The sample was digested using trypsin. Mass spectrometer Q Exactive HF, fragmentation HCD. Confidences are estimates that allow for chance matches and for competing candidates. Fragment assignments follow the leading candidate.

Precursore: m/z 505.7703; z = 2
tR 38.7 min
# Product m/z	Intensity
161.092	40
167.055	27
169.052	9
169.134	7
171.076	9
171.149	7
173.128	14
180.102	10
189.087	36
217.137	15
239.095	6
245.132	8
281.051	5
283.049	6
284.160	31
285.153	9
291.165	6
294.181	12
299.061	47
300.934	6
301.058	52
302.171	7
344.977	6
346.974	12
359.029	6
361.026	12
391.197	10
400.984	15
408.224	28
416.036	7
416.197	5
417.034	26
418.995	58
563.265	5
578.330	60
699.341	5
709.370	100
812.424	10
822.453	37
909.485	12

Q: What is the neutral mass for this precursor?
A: Multiplying (m/z − 1.00728) by 2 gives a neutral mass of 1009.526 Da.

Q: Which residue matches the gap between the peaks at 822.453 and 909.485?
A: Observed difference: 87.032. Matching residue: serine (S). Residue mass: 87.032.

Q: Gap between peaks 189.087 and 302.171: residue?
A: The distance between the peaks is 113.084, which fits the residue mass of leucine or isoleucine (L/I), 113.084.

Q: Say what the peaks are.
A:
294.181 → y2
408.224 → y3
578.330 → y5
709.370 → y6
822.453 → y7
909.485 → y8
189.087 → b2
302.171 → b3
391.197 → y3-NH3
171.076 → b2-H2O
284.160 → b3-H2O
161.092 → a2
217.137 → internal IM-CO
245.132 → internal IM
285.153 → internal AVN
416.197 → internal MAVN

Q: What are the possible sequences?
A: TSIMAVNFK, probability 0.99